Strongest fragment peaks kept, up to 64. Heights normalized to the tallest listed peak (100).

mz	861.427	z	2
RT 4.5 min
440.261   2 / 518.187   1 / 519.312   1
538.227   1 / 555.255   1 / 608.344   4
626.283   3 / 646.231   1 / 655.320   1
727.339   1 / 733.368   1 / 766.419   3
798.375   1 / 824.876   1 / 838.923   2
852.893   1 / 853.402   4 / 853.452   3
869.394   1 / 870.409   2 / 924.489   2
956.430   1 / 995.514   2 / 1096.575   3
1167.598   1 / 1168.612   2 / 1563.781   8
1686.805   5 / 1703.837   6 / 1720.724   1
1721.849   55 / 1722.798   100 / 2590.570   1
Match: [+57.0215]-TPGNQATAASGTPAPPAR
Confidence: highly likely
Modifications: carbamidomethylation on the N-terminus
Calculated monoisotopic mass: 1720.8493 Da
Intensity explained: 41%
Bonds covered: 9 of 17
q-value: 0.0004
Precursor neutral mass: 1720.839 Da
Annotation: p 1721.849, y17 1563.781, y6 608.344, b6 626.283, y8 766.419, y12 1096.575, y9 853.452, y11 995.514, y10 924.489, y4 440.261, y13 1167.598, b5-NH3 538.227, b9 869.394, b8 798.375, b10 956.430, b5 555.255, b7 727.339

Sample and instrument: The sample was obtained from Mus musculus. Recorded for this sample: material: sperm; genotype: Lrrc23 knockout; extract: urea lysate, trypsin digest. The digest was prepared with trypsin. Mass spectrometer used: timsTOF Pro.